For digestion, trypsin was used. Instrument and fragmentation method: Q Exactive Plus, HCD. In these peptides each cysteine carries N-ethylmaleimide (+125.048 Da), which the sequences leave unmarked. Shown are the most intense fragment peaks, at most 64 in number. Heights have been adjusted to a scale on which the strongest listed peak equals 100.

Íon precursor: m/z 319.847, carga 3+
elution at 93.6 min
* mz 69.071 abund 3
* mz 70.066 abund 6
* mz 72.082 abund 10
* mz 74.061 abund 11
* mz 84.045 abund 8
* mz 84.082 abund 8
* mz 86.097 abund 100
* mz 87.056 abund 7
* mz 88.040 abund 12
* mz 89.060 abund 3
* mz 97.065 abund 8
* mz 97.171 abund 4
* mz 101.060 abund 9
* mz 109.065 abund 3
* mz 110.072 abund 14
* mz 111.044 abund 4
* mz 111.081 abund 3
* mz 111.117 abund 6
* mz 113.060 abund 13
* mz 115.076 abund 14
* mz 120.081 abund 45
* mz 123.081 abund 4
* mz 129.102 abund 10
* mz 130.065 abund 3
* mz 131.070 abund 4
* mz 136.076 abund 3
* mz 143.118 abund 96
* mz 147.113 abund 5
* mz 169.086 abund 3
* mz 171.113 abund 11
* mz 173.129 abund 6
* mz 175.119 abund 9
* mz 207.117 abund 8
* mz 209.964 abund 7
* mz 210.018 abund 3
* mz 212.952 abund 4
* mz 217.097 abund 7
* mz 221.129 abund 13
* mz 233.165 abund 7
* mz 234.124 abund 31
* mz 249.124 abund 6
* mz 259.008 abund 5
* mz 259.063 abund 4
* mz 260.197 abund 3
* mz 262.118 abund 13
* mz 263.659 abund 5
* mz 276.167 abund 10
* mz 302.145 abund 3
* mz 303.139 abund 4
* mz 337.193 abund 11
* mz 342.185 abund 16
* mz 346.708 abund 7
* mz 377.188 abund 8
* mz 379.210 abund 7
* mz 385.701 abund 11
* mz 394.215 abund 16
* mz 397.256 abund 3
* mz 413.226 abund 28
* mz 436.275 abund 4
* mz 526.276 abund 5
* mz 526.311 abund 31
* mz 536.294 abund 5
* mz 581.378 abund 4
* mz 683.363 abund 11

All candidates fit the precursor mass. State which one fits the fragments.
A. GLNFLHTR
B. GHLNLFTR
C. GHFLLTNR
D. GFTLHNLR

Answer: A
The b and y ion matches total 9 for A, 2 for B, 1 for C and 1 for D.

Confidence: 99%
Fragment annotation:
* 74.061 = T immonium
* 86.097 = L/I immonium
* 87.056 = N immonium
* 110.072 = H immonium
* 120.081 = F immonium
* 143.118 = a(2)
* 171.113 = b(2)
* 175.119 = y(1)
* 207.117 = y(3)^2
* 234.124 = internal NF-CO
* 262.118 = internal NF
* 263.659 = y(4)^2
* 276.167 = y(2)
* 337.193 = y(5)^2
* 385.701 = y(6)-NH3^2
* 394.215 = y(6)^2
* 413.226 = y(3)
* 526.311 = y(4)